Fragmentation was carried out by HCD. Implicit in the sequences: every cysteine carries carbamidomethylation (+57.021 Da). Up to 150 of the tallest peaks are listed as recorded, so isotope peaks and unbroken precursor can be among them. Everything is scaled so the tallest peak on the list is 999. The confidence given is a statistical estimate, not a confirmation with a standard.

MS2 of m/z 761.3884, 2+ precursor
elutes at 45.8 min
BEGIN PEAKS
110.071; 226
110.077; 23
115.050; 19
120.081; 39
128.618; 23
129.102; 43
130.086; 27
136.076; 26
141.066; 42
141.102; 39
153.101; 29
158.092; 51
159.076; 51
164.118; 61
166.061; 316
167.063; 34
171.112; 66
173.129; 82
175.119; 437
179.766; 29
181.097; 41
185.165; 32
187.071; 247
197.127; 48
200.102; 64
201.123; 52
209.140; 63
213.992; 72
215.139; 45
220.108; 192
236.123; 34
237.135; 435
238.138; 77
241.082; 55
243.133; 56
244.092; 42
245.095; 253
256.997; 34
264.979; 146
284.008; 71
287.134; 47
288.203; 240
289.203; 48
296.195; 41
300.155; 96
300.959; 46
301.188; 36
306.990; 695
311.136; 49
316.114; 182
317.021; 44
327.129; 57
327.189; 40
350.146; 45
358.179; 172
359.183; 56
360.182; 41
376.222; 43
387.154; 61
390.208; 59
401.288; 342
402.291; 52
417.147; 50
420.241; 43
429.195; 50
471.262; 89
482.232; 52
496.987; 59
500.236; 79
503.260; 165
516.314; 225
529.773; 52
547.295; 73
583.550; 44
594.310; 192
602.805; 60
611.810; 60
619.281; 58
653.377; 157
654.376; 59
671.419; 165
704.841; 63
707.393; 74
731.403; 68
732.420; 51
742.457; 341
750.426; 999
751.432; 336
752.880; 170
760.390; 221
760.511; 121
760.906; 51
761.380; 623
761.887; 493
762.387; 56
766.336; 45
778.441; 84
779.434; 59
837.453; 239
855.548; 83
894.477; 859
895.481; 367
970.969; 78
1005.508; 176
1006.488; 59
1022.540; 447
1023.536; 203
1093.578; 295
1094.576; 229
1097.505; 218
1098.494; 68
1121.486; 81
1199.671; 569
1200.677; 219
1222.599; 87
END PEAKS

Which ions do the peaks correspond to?
| m/z | ion |
|---|---|
| 110.07 | imm(H) |
| 153.10 | b2-18 |
| 158.09 | y1-17 |
| 159.08 | int(GE-28) |
| 171.11 | b2 |
| 175.12 | y1 |
| 187.07 | int(GE) |
| 200.10 | int(AQ) |
| 288.20 | y2 |
| 289.20 | y2 isotope |
| 300.16 | b3 |
| 316.11 | int(GEE) |
| 350.15 | int(PHD) |
| 387.15 | int(GEEA) |
| 401.29 | y3 |
| 402.29 | y3 isotope |
| 429.20 | b4 |
| 482.23 | b5-18 |
| 500.24 | b5 |
| 503.26 | y9-17(2+) |
| 516.31 | y4 |
| 547.30 | y10(2+) |
| 602.81 | y11-18(2+) |
| 611.81 | y11(2+) |
| 653.38 | y5 |
| 654.38 | y5 isotope |
| 704.84 | y13(2+) |
| 732.42 | y6-18 |
| 750.43 | y6 |
| 751.43 | y6 isotope |
| 752.88 | precursor-17(2+) |
| 837.45 | y7 |
| 894.48 | y8 |
| 895.48 | y8 isotope |
| 1005.51 | y9-17 |
| 1022.54 | y9 |
| 1023.54 | y9 isotope |
| 1093.58 | y10 |
| 1094.58 | y10 isotope |
| 1121.49 | b11 |
| 1222.60 | y11 |

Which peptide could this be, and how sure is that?
LGEEAQGSPHDIIR
ID confidence: high, 99%

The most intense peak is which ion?
m/z 750.426 represents y6, namely the last 6 residues (PHDIIR), charge 1+.

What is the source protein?
Methyltransferase-like protein 22 (METTL22, Q9BUU2), residues 157 to 170.

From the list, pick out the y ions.
y1, y2, y3, y4, y5, y6, y7, y8, y9, y10, y11 and y13.

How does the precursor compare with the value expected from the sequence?
The deviation from the calculated m/z of 761.3864 is +2.6 ppm.